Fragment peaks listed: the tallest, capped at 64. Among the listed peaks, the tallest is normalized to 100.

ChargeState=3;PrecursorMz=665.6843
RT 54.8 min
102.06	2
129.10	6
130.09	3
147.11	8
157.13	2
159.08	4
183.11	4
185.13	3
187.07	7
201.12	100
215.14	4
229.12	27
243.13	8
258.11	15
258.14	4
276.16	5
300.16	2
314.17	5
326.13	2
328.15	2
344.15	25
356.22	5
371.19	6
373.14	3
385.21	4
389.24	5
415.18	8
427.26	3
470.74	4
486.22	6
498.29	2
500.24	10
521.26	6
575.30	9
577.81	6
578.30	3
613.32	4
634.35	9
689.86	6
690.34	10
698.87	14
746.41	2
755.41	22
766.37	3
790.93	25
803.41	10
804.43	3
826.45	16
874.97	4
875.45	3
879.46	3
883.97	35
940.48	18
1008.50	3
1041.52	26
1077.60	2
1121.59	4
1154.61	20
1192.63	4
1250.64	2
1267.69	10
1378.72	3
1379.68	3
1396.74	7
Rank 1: DLDAALEILTHLDGELEK
Conf.: 0.99
Modified residues: none | Matched intensity: 91% | Bond coverage: 15 of 17 | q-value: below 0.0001 | Protein's organism: Methanococcus maripaludis | Neutral mass: 1994.031 Da
Fragment assignments: 102.06: imm E, 129.10: y1-H2O, 130.09: y1-NH3, 147.11: y1, 157.13: internal-AL-CO, 159.08: internal-DA-CO, 185.13: internal-AL, 187.07: internal-DA, 201.12: a2, 215.14: internal-LT, 229.12: b2, 243.13: internal-LE, 258.11: internal-DAA, 258.14: y2-H2O, 276.16: y2, 300.16: internal-LDA, 314.17: internal-ALE, 326.13: b3-H2O, 344.15: b3, 356.22: internal-LEI, 371.19: internal-LDAA, 385.21: internal-AALE, 389.24: y3, 415.18: b4, 427.26: internal-ALEI, 470.74: y8++, 486.22: b5, 521.26: y9++, 575.30: y5, 577.81: y10++, 634.35: y11++, 689.86: y12-H2O++, 690.34: y6, 698.87: y12++, 746.41: y13-H2O++, 755.41: y13++, 790.93: y14++, 803.41: y7, 826.45: y15++, 874.97: y16-H2O++, 875.45: y16-NH3++, 883.97: y16++, 940.48: y8, 1041.52: y9, 1154.61: y10, 1192.63: b11, 1267.69: y11, 1378.72: y12-H2O, 1396.74: y12

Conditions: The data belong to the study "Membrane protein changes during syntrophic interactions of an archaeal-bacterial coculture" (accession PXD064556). Species listed for the study: Nitratidesulfovibrio vulgaris str. Hildenborough and Methanococcus maripaludis S2. Recorded for this sample: treatment: monoculture; material: whole cells; medium: CCMA medium, anaerobic, 37 °C; time: stationary phase. The digest was prepared with trypsin. Peptides were fragmented with HCD and the spectra were recorded on Orbitrap Exploris 480.